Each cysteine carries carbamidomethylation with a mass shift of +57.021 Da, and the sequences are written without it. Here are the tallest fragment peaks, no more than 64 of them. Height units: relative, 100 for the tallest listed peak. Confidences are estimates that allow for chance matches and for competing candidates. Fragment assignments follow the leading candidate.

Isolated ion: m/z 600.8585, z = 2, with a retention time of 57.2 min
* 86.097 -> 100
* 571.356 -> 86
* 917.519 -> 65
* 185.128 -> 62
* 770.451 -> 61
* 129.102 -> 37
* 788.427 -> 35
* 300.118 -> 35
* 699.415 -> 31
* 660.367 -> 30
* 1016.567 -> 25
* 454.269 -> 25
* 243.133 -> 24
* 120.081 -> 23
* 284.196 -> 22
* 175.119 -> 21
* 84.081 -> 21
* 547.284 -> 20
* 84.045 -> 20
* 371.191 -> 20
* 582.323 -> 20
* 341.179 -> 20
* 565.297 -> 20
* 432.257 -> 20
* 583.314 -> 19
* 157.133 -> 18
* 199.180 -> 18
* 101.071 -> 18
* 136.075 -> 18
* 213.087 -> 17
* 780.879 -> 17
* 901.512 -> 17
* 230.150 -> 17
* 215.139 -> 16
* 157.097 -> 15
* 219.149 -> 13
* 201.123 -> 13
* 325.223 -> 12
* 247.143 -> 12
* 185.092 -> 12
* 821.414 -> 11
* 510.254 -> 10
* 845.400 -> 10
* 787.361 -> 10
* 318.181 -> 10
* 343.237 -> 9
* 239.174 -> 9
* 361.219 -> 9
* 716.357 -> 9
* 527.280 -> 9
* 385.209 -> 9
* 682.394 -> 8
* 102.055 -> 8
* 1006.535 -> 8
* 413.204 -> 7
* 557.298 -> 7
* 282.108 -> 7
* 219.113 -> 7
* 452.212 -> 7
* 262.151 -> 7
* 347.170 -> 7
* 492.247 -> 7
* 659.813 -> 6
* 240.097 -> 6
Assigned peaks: {"immonium Q-NH3": 84.045, "immonium L/I": 86.097, "immonium Q": 101.071, "immonium F": 120.081, "a2+": 157.133, "y1+": 175.119, "b2+": 185.128, "y2+": 262.151, "b3+": 284.196, "internal AVF": 318.181, "internal FAQ": 347.170, "y3+": 361.219, "y5+": 571.356, "y6-NH3+": 682.394, "y6+": 699.415, "y7+": 770.451, "y8+": 917.519}
Possible peptides:
  LAVFAQPIVSR (confidence 0.99)
Theoretical neutral mass: 1199.7026 Da
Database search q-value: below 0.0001
Protein: Ryanodine receptor 1 (Ryr1, E9PZQ0)
Protein positions: 3339-3349
Taxon: Mus musculus
Neutral mass: 1199.702 Da
Order taken from the database: L1-A2, P7-I8

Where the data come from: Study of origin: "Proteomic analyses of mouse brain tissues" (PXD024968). The biological material was derived from Mus musculus. Digested with trypsin. Fragmentation was carried out by HCD, with Q Exactive HF as the instrument.